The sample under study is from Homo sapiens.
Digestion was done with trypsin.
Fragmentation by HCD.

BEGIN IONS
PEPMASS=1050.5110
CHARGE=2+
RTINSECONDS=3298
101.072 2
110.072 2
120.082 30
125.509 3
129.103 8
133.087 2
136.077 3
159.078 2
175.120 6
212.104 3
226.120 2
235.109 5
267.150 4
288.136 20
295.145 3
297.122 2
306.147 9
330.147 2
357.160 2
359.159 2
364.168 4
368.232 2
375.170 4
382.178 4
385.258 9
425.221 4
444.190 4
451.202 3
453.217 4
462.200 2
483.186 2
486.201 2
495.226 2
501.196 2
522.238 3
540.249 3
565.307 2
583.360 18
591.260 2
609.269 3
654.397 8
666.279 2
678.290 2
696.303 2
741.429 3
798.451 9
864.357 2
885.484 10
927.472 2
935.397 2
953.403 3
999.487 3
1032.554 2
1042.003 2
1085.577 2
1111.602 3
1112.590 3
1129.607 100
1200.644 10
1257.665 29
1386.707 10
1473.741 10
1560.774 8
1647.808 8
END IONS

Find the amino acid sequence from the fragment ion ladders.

Precursor m/z = 1050.5110, charge = 2+, neutral mass = 2099.007 Da.

y ions: C-terminus first, starting mass water plus a proton (19.018):
y1 175.120: +156.102 = R
y3 385.258: +210.138 = a gap that fits L/I + P (order open)
y5 583.360: +198.102 = a gap that fits P + T (order open)
y6 654.397: +71.037 = A
y7 741.429: +87.032 = S
y8 798.451: +57.022 = G
y9 885.484: +87.033 = S
y10 1032.554: +147.070 = F
y11 1129.607: +97.053 = P
y12 1200.644: +71.037 = A
y13 1257.665: +57.021 = G
y14 1386.707: +129.042 = E
y15 1473.741: +87.034 = S
y16 1560.774: +87.033 = S
y17 1647.808: +87.034 = S
The whole peptide (MH+) lies 452.21 above the last y ion, matching a stretch that the mass alone does not identify

The b ions, taken from the N-terminus, build up from a proton (1.007):
b2 159.078: +158.071 = a gap that fits A + S, or G + T (order open)
b3 306.147: +147.069 = F
b4 453.217: +147.070 = F
b5 540.249: +87.032 = S

Combined: {158.071}FFSSSEGAPFSGSA{198.102}{210.138}R. These steps give only the mass of each gap.

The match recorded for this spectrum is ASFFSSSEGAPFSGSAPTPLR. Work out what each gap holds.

Gap 158.071 -> AS (158.069)
Gap 198.102 -> PT (198.100)
Gap 210.138 -> PL (210.137)
The peptide's calculated mass is 2098.996 Da.

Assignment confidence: 99%
Ions assigned:
120.082: imm. F
159.078: b(2)
175.120: y(1)
226.120: internal-GAP
235.109: internal-SF
267.150: internal-FF-28
288.136: b(3)-18
295.145: internal-FF
306.147: b(3)
364.168: internal-SFF-18
368.232: y(3)-17
382.178: internal-SFF
385.258: y(3)
425.221: a(4)
453.217: b(4)
522.238: b(5)-18
540.249: b(5)
565.307: y(11)^2+
583.360: y(5)
609.269: b(6)-18
654.397: y(6)
696.303: b(7)-18
741.429: y(7)
798.451: y(8)
885.484: y(9)
953.403: b(10)-18
1032.554: y(10)
1042.003: precursor-17^2+
1111.602: y(11)-18
1112.590: y(11)-17
1129.607: y(11)
1200.644: y(12)
1257.665: y(13)
1386.707: y(14)
1473.741: y(15)
1560.774: y(16)
1647.808: y(17)